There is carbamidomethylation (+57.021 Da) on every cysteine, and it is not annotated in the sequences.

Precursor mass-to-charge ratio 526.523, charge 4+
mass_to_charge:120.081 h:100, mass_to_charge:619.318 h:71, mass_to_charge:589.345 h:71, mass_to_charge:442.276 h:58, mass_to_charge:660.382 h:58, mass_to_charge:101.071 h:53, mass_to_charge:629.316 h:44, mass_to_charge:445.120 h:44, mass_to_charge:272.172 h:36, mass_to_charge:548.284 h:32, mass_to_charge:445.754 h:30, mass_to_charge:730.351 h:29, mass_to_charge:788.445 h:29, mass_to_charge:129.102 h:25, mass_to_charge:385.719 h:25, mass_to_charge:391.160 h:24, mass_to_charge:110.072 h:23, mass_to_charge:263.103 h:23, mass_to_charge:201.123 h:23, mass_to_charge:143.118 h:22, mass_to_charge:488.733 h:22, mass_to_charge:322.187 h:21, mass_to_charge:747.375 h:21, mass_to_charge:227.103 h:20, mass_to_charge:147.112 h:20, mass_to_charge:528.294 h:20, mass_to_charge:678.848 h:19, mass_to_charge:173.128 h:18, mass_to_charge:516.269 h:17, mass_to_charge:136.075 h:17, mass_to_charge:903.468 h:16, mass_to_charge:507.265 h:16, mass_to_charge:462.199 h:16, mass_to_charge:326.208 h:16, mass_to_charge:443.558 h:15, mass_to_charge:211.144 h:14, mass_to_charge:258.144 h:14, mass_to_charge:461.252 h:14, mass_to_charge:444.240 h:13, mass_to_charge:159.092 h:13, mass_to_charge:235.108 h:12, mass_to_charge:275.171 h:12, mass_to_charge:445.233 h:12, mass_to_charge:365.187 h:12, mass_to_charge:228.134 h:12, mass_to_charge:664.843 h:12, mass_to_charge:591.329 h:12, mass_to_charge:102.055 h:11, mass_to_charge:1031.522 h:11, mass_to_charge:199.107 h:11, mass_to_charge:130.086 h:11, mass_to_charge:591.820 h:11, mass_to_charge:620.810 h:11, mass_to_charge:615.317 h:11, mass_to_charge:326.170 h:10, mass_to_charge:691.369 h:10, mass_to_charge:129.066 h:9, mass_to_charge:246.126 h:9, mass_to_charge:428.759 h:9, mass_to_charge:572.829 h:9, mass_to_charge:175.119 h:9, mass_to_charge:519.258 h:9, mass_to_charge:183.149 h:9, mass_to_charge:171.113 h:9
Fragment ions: 120.081 is Imm-F, 619.318 is y5, 101.071 is Imm-Q, 629.316 is b11 2+, 548.284 is y4, 730.351 is y6-NH3, 129.102 is y1-H2O, 110.072 is Imm-H, 322.187 is b3, 747.375 is y6, 147.112 is y1, 678.848 is b12 2+, 516.269 is b9 2+, 507.265 is b9-H2O 2+, 258.144 is y2-NH3, 461.252 is y3, 159.092 is Imm-W, 275.171 is y2, 365.187 is y6-H2O 2+, 102.055 is Imm-E, 1031.522 is b9, 130.086 is y1-NH3, 326.170 is int. PEV
Leading candidate: AIHFGKEFTPEVQASWQK
Conf.: 99%
Lower-ranked matches: none in contention
Chemical formula: C98H143N25O27
Intensity explained: 42%
Backbone bonds with an ion: 9 of 17
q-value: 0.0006

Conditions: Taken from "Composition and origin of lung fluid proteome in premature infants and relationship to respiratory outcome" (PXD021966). The sample comes from Homo sapiens. Conditions of this sample: material: tracheal aspirate; clinical group: intubated premature infant with lung injury. Digestion: trypsin. These are HCD spectra acquired on Q Exactive.